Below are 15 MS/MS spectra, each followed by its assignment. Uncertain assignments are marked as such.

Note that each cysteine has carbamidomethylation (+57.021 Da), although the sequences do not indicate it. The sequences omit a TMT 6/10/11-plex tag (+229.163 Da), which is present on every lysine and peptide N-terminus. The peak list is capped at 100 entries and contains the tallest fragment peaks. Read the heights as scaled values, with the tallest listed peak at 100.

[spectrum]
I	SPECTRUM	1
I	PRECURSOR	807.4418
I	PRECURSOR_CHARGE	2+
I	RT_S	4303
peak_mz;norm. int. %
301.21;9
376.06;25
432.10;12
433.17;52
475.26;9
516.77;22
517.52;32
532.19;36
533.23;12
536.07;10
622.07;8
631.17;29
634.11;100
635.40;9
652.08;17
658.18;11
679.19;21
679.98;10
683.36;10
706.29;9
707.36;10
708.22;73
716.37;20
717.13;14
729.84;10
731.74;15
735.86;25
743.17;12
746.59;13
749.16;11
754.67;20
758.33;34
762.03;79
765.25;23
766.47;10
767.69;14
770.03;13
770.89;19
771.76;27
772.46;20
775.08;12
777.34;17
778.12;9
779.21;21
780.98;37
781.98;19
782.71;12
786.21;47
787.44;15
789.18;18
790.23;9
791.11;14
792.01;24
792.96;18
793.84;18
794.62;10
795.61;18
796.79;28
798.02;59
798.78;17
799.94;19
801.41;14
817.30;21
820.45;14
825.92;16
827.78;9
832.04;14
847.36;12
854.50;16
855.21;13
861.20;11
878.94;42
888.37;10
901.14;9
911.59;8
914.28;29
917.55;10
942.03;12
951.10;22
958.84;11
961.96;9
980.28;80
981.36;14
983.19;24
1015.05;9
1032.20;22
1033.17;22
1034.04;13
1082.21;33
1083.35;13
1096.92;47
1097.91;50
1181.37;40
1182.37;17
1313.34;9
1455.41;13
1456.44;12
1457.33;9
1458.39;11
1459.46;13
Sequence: AMSDYWVVGK 99%
Chemical formula: C69[13C]8H118N14[15N]2O19S; Protein match: Vacuolar fusion protein CCZ1 homolog (Ccz1, Q8C1Y8); Location: 431-440
Assignments:
301.21 → b1
376.06 → y1
432.10 → b2
433.17 → y2
532.19 → y3
533.23 → y3 iso1
631.17 → y4
634.11 → b4
779.21 → b5-H2O
798.02 → precursor-H2O 2+
817.30 → y5
980.28 → y6
981.36 → y6 iso1
983.19 → b6
1082.21 → b7
1083.35 → b7 iso1
1181.37 → b8
1313.34 → y9

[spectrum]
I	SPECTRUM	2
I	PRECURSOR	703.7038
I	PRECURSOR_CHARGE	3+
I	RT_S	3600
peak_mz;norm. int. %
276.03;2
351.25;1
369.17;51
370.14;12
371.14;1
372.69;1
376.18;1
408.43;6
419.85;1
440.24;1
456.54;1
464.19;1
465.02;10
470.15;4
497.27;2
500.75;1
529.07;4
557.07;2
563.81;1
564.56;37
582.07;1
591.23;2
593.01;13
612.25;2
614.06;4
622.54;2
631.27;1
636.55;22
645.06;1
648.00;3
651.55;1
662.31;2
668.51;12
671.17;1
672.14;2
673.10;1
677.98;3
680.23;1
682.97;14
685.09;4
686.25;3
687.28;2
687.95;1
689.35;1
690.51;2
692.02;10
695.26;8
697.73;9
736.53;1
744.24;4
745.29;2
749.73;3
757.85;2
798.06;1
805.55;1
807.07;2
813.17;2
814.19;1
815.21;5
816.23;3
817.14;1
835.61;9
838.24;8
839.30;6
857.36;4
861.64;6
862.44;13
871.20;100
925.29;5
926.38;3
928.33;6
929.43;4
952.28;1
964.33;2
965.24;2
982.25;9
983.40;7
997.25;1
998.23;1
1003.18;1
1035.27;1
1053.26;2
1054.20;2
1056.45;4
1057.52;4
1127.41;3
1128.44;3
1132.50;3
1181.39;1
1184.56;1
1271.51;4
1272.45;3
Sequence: MAQALALQAGSPEDGAPPR 99%
Chemical formula: C87[13C]4H150N25[15N]O29S; Protein match: Liprin-alpha-3 (Ppfia3, P60469); Location: 727-745
Assignments:
369.17 → y3
370.14 → y3 iso1
465.02 → b7 2+
564.56 → b9 2+
593.01 → b10 2+
636.55 → b11 2+
648.00 → y13 2+
682.97 → y14 2+
697.73 → precursor-H2O 3+
744.24 → b5
745.29 → b5 iso1
807.07 → b14 2+
815.21 → b6
816.23 → b6 iso1
835.61 → b15 2+
838.24 → y8
871.20 → b16 2+
925.29 → y9
926.38 → y9 iso1
928.33 → b7
929.43 → b7 iso1
964.33 → y10-H2O
982.25 → y10
983.40 → y10 iso1
1056.45 → b8
1057.52 → b8 iso1
1127.41 → b9
1271.51 → b11
1272.45 → b11 iso1

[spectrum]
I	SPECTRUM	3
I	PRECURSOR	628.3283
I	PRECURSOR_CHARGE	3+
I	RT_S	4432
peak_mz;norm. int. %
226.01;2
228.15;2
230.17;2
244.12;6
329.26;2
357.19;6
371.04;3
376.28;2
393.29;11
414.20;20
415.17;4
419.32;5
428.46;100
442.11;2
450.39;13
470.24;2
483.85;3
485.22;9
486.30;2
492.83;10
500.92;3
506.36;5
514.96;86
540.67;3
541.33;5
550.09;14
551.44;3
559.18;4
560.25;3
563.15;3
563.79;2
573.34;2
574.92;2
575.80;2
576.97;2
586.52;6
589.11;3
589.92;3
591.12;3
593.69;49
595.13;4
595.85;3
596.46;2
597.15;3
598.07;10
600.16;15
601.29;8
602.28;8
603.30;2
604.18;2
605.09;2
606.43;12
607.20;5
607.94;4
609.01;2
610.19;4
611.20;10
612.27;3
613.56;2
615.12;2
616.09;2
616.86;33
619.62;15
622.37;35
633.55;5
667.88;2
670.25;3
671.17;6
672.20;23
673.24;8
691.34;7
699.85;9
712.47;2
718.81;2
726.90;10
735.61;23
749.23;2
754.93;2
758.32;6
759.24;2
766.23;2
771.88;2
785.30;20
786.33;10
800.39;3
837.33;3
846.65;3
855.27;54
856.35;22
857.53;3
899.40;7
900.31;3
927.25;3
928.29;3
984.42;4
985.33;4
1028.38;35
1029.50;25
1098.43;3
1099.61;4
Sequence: DDVILNEPSADAPAAR 99%
Chemical formula: C77[13C]4H132N21[15N]O29; Protein match: Integral membrane protein 2B (Itm2b, O89051); Location: 96-111
Assignments:
393.29 → b5 2+
414.20 → y4
415.17 → y4 iso1
428.46 → y9 2+
442.11 → b2-H2O
485.22 → y5
486.30 → y5 iso1
492.83 → y10 2+
550.09 → y11 2+
559.18 → b3
563.15 → b8 2+
600.16 → y6
606.43 → y12 2+
622.37 → precursor-H2O 3+
671.17 → y7
672.20 → b4
673.24 → b4 iso1
699.85 → b11 2+
735.61 → b12 2+
758.32 → y8
759.24 → y8 iso1
785.30 → b5
786.33 → b5 iso1
837.33 → y9-H2O
855.27 → y9
856.35 → y9 iso1
899.40 → b6
900.31 → b6 iso1
984.42 → y10
1028.38 → b7
1029.50 → b7 iso1
1098.43 → y11

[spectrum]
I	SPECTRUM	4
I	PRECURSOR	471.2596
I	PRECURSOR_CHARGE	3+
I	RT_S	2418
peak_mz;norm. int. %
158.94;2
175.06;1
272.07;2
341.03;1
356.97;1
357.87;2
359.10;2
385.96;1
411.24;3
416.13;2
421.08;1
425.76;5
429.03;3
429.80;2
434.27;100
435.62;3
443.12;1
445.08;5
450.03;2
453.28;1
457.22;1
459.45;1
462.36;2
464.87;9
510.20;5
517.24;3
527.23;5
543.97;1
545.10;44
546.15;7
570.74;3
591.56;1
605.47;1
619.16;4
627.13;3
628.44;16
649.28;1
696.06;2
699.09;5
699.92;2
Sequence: EGEPGWVRPR 99%
Chemical formula: C60[13C]4H99N18[15N]O17; Protein match: Galactosylgalactosylxylosylprotein 3-beta-glucuronosyltransferase 3 (B3gat3, P58158); Location: 147-156
Assignments:
272.07 → y2
411.24 → y3-NH3
434.27 → y7 2+
464.87 → precursor-H2O 3+
510.20 → y4-NH3
517.24 → a3
545.10 → b3
546.15 → b3 iso1
570.74 → b8 2+
619.16 → b9 2+

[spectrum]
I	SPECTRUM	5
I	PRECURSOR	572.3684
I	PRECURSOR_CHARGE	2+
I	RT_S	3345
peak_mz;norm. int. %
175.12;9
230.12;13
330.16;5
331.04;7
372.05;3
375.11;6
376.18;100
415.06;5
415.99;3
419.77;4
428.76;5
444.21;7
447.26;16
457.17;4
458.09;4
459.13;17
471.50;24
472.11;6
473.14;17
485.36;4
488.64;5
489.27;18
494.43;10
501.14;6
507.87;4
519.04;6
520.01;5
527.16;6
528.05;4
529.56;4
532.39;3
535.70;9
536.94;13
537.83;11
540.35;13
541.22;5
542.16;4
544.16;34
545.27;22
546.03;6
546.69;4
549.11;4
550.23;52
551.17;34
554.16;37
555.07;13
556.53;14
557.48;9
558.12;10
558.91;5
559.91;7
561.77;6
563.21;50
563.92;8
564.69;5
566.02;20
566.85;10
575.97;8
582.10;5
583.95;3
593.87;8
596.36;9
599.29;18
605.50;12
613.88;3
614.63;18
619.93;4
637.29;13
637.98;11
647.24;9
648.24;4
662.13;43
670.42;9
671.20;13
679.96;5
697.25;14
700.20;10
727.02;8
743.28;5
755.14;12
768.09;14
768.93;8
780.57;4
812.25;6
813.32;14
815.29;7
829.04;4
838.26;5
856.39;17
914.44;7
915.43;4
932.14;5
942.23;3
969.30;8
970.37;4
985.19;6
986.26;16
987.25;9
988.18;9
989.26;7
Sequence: TLTPLTLR 90%
Chemical formula: C49[13C]4H95N12[15N]O14; Protein match: Ankyrin-1 (Ank1, Q02357); Location: 1374-1381
Assignments:
175.12 → y1
331.04 → b1
444.21 → b2
527.16 → b3-H2O
563.21 → precursor-H2O 2+
599.29 → y5
700.20 → y6
813.32 → y7
856.39 → b6

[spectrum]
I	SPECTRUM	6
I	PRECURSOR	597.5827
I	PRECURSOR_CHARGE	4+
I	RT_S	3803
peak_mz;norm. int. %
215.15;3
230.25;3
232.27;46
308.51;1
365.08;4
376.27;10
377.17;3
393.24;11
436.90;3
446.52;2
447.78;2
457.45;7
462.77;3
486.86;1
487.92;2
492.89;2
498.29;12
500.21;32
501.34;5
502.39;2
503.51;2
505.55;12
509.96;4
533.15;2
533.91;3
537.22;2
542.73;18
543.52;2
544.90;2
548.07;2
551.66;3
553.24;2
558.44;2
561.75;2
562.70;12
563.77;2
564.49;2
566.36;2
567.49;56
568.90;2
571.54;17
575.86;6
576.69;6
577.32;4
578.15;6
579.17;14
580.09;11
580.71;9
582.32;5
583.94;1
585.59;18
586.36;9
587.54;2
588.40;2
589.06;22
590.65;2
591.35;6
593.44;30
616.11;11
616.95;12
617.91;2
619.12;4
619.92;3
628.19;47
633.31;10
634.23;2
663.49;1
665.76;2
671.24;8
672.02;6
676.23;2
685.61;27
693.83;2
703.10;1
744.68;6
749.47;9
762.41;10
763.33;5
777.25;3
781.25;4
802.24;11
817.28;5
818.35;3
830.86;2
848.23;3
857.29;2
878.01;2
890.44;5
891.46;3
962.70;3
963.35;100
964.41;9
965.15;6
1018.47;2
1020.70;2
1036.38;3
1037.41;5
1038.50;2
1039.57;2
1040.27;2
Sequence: RGLTAYLEVHQQEQEK 99%
Chemical formula: C99[13C]8H173N27[15N]2O32; Protein match: Rho family-interacting cell polarization regulator 1 (Ripor1, Q68FE6); Location: 83-98
Assignments:
376.27 → y1
377.17 → y1 iso1
500.21 → b11 3+
505.55 → y2
542.73 → b12 3+
567.49 → b8 2+
593.44 → precursor-H2O 4+
616.95 → b9 2+
628.19 → y8 2+
633.31 → y3
634.23 → y3 iso1
685.61 → b10 2+
762.41 → y4
763.33 → y4 iso1
890.44 → y5

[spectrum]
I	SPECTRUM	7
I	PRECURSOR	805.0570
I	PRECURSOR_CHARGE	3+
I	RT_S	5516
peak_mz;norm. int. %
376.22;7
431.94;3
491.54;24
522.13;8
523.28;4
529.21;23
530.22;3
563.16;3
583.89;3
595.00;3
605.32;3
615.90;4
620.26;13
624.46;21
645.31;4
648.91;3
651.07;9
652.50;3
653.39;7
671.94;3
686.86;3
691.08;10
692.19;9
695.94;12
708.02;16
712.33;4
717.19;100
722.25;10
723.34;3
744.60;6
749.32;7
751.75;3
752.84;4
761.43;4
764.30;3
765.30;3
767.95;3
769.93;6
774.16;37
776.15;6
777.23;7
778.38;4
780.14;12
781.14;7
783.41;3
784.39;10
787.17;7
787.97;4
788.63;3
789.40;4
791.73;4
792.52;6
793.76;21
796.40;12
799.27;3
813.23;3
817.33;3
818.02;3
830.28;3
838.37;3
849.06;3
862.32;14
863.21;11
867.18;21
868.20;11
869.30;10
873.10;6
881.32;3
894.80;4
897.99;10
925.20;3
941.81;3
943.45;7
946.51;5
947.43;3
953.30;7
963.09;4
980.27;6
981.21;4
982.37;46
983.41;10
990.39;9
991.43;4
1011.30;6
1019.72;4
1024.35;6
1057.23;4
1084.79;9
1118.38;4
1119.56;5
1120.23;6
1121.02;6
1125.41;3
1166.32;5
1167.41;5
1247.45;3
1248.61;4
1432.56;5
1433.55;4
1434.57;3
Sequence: VFSWLQQEGELSEEEM(ox)AR 90%
Chemical formula: C102[13C]4H162N25[15N]O36S; Protein match: Trifunctional purine biosynthetic protein adenosine-3 (Gart, Q64737); Location: 712-729
Assignments:
522.13 → y4
523.28 → y4 iso1
563.16 → b3
624.46 → b8 2+
651.07 → y5
712.33 → y12 2+
717.19 → b10 2+
749.32 → b4
774.16 → b11 2+
780.14 → y6
781.14 → y6 iso1
862.32 → b5
867.18 → y7
868.20 → y7 iso1
980.27 → y8
981.21 → y8 iso1
990.39 → b6
991.43 → b6 iso1
1084.79 → b16 2+
1118.38 → b7
1166.32 → y10
1247.45 → b8

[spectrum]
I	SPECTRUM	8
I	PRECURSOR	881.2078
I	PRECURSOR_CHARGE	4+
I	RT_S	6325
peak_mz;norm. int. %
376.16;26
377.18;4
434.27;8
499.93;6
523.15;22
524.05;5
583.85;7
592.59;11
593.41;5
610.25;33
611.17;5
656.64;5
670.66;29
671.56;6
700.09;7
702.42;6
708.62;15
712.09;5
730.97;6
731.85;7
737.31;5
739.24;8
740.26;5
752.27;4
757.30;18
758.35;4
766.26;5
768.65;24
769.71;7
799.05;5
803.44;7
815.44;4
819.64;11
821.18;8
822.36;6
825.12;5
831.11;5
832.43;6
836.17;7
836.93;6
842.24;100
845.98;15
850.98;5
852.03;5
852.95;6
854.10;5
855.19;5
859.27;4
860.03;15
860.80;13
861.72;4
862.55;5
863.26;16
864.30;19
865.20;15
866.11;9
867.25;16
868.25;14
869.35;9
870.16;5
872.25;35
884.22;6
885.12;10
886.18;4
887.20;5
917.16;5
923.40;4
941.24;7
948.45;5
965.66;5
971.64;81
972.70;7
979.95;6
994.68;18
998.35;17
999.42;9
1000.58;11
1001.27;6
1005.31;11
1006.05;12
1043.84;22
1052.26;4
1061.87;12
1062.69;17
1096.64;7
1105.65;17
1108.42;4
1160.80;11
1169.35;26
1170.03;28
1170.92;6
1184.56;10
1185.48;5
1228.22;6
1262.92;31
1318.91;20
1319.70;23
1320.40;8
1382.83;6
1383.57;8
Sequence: KIDSDSDGFLTENELSQWIQM(ox)SFK 99%
Chemical formula: C148[13C]12H248N33[15N]3O50S; Protein match: Reticulocalbin-2 (Rcn2, Q8BP92); Location: 75-98
Assignments:
376.16 → y1
377.18 → y1 iso1
523.15 → y2
524.05 → y2 iso1
610.25 → y3
611.17 → y3 iso1
757.30 → y4
758.35 → y4 iso1
815.44 → b3
819.64 → b11 2+
998.35 → y6
999.42 → y6 iso1
1005.31 → b14 2+
1061.87 → b15 2+
1105.65 → b16 2+
1170.03 → b17 2+
1184.56 → y7
1185.48 → y7 iso1
1262.92 → b18 2+

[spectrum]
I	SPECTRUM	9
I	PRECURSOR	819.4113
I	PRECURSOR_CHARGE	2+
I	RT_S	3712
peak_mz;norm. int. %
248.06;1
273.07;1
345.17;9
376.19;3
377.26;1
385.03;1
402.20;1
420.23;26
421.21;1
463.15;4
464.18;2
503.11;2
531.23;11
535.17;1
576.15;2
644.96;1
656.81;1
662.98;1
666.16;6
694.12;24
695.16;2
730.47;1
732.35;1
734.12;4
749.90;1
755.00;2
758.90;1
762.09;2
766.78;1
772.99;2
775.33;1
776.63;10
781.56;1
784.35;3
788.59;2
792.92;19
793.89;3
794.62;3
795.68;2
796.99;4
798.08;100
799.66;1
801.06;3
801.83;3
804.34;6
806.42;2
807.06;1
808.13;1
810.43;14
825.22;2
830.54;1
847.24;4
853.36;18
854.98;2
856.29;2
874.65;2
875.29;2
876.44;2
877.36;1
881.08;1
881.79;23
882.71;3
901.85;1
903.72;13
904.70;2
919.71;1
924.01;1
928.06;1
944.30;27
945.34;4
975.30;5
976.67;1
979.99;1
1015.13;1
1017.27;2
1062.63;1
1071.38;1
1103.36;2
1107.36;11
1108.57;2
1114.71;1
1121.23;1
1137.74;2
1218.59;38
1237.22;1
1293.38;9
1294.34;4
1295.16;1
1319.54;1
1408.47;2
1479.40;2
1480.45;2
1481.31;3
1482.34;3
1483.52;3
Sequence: DWYPLAQDTGSR 99%
Chemical formula: C70[13C]4H109N18[15N]O23; Protein match: Disco-interacting protein 2 homolog A (Dip2a, Q8BWT5); Location: 449-460
Assignments:
345.17 → b1
420.23 → y4
421.21 → y4 iso1
531.23 → b2
666.16 → a3
694.12 → b3
695.16 → b3 iso1
734.12 → y7
810.43 → precursor-H2O 2+
847.24 → y8
944.30 → y9
945.34 → y9 iso1
975.30 → b6
1103.36 → b7
1107.36 → y10
1218.59 → b8
1293.38 → y11
1294.34 → y11 iso1

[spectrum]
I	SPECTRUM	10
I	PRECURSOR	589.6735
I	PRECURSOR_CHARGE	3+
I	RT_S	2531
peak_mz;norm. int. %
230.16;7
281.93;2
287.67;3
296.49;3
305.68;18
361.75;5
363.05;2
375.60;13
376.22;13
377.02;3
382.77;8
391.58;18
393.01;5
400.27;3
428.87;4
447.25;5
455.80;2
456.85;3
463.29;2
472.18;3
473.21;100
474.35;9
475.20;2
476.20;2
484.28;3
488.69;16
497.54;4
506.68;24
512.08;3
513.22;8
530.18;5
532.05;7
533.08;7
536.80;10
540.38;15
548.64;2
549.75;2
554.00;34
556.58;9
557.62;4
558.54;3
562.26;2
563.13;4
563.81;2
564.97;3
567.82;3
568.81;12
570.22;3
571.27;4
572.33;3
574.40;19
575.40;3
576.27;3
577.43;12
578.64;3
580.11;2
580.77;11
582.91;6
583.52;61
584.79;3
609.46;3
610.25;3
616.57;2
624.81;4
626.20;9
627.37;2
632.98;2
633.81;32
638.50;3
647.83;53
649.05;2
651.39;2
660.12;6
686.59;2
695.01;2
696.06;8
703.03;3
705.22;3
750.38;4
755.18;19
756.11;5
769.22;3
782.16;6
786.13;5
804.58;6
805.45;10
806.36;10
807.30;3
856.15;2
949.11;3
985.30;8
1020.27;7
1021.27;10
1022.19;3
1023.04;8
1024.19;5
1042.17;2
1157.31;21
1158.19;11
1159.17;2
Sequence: GIIIETEGDHPK 99%
Chemical formula: C73[13C]8H133N17[15N]2O24; Protein match: Sodium/calcium exchanger 3 (Slc8a3, S4R2P9); Location: 272-283
Assignments:
305.68 → y3 2+
376.22 → y1
391.58 → y5 2+
473.21 → y2
474.35 → y2 iso1
506.68 → y7 2+
513.22 → b3
583.52 → precursor-H2O 3+
626.20 → b4
627.37 → b4 iso1
647.83 → b10 2+
755.18 → b5
756.11 → b5 iso1
782.16 → y5
985.30 → b7
1157.31 → b9
1158.19 → b9 iso1

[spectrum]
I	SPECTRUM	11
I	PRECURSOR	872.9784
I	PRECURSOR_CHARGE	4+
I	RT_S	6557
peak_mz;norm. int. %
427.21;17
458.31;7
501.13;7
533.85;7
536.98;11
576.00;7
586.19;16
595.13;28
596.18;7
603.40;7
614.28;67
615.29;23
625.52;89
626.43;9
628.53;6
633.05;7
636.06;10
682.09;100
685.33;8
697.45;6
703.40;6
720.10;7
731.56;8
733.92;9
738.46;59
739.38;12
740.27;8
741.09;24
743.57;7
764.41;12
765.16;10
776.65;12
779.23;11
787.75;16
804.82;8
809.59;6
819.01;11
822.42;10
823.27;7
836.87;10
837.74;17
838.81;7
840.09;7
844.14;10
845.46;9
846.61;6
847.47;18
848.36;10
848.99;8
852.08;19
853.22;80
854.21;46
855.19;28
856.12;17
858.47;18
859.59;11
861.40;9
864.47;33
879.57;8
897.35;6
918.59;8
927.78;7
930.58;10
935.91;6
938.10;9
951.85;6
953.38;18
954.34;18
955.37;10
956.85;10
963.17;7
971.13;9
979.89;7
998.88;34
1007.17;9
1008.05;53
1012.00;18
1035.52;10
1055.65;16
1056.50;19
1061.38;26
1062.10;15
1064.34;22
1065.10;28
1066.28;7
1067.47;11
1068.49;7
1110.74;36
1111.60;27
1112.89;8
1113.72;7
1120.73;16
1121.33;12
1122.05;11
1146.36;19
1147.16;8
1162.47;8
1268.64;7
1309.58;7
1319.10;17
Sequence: ALSIPPNIDVLLCEQEVVADETPAVQAVLR 90%
Chemical formula: C151[13C]4H259N38[15N]O49S; Protein match: ATP-binding cassette sub-family F member 1 (Abcf1, Q6P542); Location: 345-374
Assignments:
458.31 → y4
501.13 → b3
586.19 → y5
614.28 → b4
615.29 → b4 iso1
625.52 → b10 2+
682.09 → b11 2+
738.46 → y7-H2O or b12 2+
853.22 → y8
854.21 → y8 iso1
927.78 → y17 2+
1035.52 → b8
1061.38 → b17 2+
1064.34 → y19 2+
1110.74 → b18 2+
1120.73 → y20 2+
1146.36 → b19 2+

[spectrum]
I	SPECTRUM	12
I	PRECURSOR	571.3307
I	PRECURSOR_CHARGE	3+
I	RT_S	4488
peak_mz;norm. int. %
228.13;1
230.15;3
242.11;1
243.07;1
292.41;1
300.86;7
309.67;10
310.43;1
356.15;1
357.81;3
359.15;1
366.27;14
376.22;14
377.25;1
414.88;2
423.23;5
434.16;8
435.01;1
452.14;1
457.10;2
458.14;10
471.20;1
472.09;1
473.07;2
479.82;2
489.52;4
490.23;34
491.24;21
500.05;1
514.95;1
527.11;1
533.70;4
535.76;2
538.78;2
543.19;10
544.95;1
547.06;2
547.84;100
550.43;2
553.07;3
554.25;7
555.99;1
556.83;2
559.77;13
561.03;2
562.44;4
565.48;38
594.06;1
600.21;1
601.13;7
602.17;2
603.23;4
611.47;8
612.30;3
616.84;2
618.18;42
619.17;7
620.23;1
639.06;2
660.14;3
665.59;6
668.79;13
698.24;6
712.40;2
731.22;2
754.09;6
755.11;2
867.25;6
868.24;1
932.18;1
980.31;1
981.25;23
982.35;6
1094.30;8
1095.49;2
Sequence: YFVDINIQNK 99%
Chemical formula: C74[13C]8H128N16[15N]2O21
Assignments:
309.67 → y3 2+
366.27 → y4 2+
376.22 → y1
377.25 → y1 iso1
423.23 → y5 2+
434.16 → b5 2+
473.07 → y2-NH3
490.23 → y2
547.84 → b7 2+
565.48 → precursor-H2O 3+
601.13 → y3-NH3
602.17 → y3-NH3 iso1
618.18 → y3
619.17 → y3 iso1
639.06 → b3
668.79 → b9 2+
754.09 → b4
755.11 → b4 iso1
867.25 → b5
868.24 → b5 iso1
981.25 → b6
982.35 → b6 iso1
1094.30 → b7
1095.49 → b7 iso1

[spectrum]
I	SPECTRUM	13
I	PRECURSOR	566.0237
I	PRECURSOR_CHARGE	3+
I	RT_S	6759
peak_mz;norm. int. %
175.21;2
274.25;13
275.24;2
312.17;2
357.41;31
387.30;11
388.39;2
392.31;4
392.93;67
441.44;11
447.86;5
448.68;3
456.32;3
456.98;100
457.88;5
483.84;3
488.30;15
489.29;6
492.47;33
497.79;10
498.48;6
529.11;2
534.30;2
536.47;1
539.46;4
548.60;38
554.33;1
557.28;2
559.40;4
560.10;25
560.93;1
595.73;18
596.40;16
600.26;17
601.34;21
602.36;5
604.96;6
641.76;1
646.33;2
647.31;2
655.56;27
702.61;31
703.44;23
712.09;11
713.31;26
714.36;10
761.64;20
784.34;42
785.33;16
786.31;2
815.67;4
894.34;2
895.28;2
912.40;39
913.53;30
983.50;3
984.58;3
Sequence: ADIAIAPLTITLVR 99%
Chemical formula: C75[13C]4H139N18[15N]O21; Protein match: Glutamate receptor 2 (Gria2, P23819); Location: 493-506
Assignments:
175.21 → y1
274.25 → y2
357.41 → b5 2+
387.30 → y3
388.39 → y3 iso1
392.93 → b6 2+
441.44 → b7 2+
447.86 → y8-H2O 2+
456.98 → y8 2+
488.30 → y4
489.29 → y4 iso1
492.47 → y9 2+
497.79 → b8 2+
539.46 → b9-H2O 2+
548.60 → b9 2+ or y10 2+
560.10 → precursor-H2O 3+
595.73 → b10-H2O 2+
600.26 → b4
601.34 → y5
602.36 → y5 iso1
604.96 → b10 2+
646.33 → b11-H2O 2+
655.56 → b11 2+
702.61 → y6
712.09 → b12 2+
713.31 → b5
714.36 → b5 iso1
761.64 → b13 2+
784.34 → b6
785.33 → b6 iso1
815.67 → y7
912.40 → y8
983.50 → y9

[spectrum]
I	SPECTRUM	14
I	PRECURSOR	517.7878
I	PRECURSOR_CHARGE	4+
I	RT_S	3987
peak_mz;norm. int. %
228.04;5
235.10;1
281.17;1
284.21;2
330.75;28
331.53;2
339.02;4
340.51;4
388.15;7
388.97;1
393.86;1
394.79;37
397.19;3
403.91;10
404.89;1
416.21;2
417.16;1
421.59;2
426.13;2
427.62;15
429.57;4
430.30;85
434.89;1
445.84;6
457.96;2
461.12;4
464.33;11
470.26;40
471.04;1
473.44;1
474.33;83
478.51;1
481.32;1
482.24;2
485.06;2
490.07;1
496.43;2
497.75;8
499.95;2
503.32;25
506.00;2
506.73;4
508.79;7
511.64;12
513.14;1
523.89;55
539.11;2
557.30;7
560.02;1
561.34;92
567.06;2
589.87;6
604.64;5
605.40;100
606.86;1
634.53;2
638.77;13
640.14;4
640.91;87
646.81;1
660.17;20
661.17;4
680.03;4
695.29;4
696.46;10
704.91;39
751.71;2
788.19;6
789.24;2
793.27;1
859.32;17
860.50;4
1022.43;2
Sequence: MTVVQAYVGDVHYK 99%
Chemical formula: C89[13C]8H152N20[15N]2O25S; Protein match: Plasma membrane calcium-transporting ATPase 2 (Atp2b2, Q9R0K7); Location: 464-477
Assignments:
330.75 → b4 2+
388.15 → y4 2+
394.79 → b5 2+
403.91 → y8 3+
427.62 → y9 3+
430.30 → b6 2+
445.84 → y5 2+
464.33 → y10-H2O 3+
470.26 → y10 3+
474.33 → y6 2+
511.64 → b7 2+
523.89 → y7 2+
539.11 → y2
561.34 → b8 2+ or b3
589.87 → b9 2+
605.40 → y8 2+
638.77 → b10-H2O 2+ or b10-NH3 2+
640.91 → y9 2+
660.17 → b4
661.17 → b4 iso1
704.91 → y10 2+
788.19 → b5
789.24 → b5 iso1
859.32 → b6
860.50 → b6 iso1

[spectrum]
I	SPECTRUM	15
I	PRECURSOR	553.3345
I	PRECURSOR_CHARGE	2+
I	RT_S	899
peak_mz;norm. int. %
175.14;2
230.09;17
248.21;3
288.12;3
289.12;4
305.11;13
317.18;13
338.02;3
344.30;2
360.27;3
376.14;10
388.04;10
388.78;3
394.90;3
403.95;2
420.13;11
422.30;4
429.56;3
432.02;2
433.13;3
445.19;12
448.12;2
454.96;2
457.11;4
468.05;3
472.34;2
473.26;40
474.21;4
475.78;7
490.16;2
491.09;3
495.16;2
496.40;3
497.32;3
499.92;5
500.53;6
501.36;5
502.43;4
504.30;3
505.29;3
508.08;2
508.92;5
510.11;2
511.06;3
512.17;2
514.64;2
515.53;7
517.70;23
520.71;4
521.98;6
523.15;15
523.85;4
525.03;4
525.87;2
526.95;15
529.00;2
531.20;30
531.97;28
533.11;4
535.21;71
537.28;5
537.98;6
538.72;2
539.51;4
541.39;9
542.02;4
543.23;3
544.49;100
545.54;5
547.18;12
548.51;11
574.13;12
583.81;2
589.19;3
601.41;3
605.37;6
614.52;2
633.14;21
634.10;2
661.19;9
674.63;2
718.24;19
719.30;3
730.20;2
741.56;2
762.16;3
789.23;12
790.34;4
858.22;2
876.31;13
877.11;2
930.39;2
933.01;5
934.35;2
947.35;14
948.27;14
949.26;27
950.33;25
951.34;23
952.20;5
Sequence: AGDTGVK 70%
Assignments:
317.18 → y4 2+
376.14 → y1
445.19 → a3
457.11 → y2-H2O
473.26 → b3
474.21 → b3 iso1
544.49 → precursor-H2O 2+
574.13 → b4
633.14 → y4
634.10 → y4 iso1

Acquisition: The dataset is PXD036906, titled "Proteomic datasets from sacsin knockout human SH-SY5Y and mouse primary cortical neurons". The sample derives from Mus musculus. The peptides result from digestion with trypsin. Ions fragmented via CID. Fragment masses are of low resolution, good to about 0.5 m/z.